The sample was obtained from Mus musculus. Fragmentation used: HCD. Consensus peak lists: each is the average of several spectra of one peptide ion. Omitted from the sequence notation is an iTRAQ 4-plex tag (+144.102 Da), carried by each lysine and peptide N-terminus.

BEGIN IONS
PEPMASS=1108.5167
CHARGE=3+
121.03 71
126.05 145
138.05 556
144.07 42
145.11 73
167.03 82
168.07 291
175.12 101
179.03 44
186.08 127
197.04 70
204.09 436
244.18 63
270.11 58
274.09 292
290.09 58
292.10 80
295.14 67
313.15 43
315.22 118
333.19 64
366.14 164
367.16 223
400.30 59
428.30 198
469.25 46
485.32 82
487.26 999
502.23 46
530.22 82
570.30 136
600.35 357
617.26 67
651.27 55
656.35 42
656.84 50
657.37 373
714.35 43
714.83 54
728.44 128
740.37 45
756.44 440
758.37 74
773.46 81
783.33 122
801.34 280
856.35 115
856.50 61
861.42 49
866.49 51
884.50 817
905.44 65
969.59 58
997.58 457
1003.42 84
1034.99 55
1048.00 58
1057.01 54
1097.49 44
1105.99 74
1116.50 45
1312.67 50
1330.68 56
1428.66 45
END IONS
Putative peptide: VALGDGVQLPPGDYSTT(ph)PGGTLFSTT(ph)PGGTR
Confidence: low, 45%
Lower-ranked matches: VALGDGVQLPPGDYS(ph)TTPGGTLFSTT(ph)PGGTR - very low, 25%; VALGDGVQLPPGDY(ph)STTPGGTLFSTT(ph)PGGTR - very low, 15%; VALGDGVQLPPGDYST(ph)TPGGTLFSTT(ph)PGGTR - very low, 10%
The peaks do not settle the modification site.
Fragment annotation, assuming the first: 175.12 is y1; 333.19 is y3; 487.26 is y5; 856.35 is y8; 1003.42 is y9; 1116.50 is y10; 1428.66 is y14; 714.83 is y14(2+); 244.18 is b1; 315.22 is b2; 428.30 is b3; 485.32 is b4; 600.35 is b5; 657.37 is b6; 756.44 is b7; 884.50 is b8; 997.58 is b9; 469.25 is y5-H2O; 570.30 is y6-H3PO4; 905.44 is y9-H3PO4; 1330.68 is y14-H3PO4; 866.49 is b8-H2O; 400.30 is a3; 728.44 is a7; 856.50 is a8; 969.59 is a9; 270.11 is internal PGD; 313.15 is internal PGGT; 367.16 is internal PPGD; 530.22 is internal PPGDY; 617.26 is internal PPGDYS; 145.11 is intact tag